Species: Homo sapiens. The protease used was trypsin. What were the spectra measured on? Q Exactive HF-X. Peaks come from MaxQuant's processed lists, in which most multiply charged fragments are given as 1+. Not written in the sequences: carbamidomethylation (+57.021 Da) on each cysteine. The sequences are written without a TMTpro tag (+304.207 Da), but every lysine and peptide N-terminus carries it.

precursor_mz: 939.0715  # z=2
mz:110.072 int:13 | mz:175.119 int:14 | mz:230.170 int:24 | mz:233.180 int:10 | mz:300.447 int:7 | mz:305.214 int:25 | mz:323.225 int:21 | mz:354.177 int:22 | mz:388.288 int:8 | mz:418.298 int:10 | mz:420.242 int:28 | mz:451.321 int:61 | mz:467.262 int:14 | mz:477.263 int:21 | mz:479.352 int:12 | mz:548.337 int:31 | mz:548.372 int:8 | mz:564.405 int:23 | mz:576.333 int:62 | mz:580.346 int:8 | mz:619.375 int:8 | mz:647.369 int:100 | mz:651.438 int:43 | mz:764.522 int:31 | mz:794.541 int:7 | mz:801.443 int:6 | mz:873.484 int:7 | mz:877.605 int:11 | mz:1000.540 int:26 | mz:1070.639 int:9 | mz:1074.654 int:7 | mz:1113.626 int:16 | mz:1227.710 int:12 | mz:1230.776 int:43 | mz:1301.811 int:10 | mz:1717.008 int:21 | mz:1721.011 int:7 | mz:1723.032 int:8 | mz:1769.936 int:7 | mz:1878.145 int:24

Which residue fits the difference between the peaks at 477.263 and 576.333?
gap=99.070; residue=valine (V); residue mass=99.068

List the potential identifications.
N(deam)GVAPGAQILSIK
Reliability: almost certain, 99%

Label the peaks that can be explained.
tag ion 305.214, internal PGAQ 354.177, b1 420.242, y1 451.321, internal PGAQI 467.262, b2 477.263, a3 548.337, y2 564.405, b3 576.333, internal PGAQIL 580.346, a4 619.375, b4 647.369, y3 651.438, y4 764.522, b6 801.443, y5 877.605, b8 1000.540, b9 1113.626, y9 1230.776, y10 1301.811

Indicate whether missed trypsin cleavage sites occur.
None present.

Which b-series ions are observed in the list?
b1, b2, b3, b4, b6, b8 and b9.